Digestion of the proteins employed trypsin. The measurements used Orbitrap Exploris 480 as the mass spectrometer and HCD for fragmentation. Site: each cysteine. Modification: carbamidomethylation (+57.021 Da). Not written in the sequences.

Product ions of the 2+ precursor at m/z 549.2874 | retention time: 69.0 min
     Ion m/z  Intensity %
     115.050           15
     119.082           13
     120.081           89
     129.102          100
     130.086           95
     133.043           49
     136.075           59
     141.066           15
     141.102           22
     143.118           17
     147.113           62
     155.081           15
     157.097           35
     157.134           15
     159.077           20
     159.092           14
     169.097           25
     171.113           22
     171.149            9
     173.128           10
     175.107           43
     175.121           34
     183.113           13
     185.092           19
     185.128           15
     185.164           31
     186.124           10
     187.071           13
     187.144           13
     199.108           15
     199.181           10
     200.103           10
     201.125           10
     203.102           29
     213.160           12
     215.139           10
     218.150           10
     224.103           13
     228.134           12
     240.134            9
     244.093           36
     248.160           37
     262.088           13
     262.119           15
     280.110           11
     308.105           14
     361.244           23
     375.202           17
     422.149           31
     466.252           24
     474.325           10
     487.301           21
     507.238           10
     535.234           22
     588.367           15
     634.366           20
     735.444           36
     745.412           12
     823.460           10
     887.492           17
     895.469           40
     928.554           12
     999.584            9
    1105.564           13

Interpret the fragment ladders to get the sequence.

In neutral form, the 2+ precursor at m/z 549.2874 has a mass of 1096.560 Da.

y series, reading in from the C-terminus, initial value water plus a proton (19.018):
y1 147.113: +128.095 = K
y2 248.160: +101.047 = T
y3 361.244: +113.084 = L/I
y4 474.325: +113.081 = L/I
y5 588.367: +114.042 = N
y6 735.444: +147.077 = F
y7 895.469: +160.025 = C(+57.02)
Gap between the last y ion and the whole peptide (MH+): 202.10 = a gap consistent with T + T

That gives <202.10>CFNLLTK; these steps do not settle the rest. Any L could be I.

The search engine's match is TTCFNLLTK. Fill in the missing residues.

202.10 Da is TT, whose residues add up to 202.095.
The peptide's calculated mass is 1096.559 Da.

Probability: 0.99
Peak identities: y1-H2O at 129.102; y1-NH3 at 130.086; immonium F at 120.081; y1 at 147.113; immonium C(cam) at 133.043; a2 at 175.107; y7 at 895.469; y2 at 248.160; y6 at 735.444; int(CFN) at 422.149; b2 at 203.102; y3 at 361.244; int(CFNL) at 535.234; b2-H2O at 185.092; int(FNL) at 375.202; y5 at 588.367; y4 at 474.325